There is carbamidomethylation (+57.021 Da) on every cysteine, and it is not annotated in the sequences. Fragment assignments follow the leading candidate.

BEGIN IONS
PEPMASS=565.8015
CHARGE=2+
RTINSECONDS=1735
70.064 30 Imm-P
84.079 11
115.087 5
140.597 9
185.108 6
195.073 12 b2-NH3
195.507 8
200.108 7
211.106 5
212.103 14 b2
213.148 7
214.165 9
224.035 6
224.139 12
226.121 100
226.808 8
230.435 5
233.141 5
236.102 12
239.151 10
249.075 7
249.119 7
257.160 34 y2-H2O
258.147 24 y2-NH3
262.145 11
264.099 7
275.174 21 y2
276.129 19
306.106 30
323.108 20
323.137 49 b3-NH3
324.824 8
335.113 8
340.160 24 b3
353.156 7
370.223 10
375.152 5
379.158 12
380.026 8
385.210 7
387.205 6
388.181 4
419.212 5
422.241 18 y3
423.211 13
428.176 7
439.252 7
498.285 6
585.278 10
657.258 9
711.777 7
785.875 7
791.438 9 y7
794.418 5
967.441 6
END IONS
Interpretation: NPQVQAAFQK
Confidence in the match: weak
Observed mass: 1129.588 Da

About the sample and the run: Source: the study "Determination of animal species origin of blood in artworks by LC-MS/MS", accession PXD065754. Sample details: extract: tryptic peptide digest. Proteins were proteolysed with trypsin. Source instrument: timsTOF HT.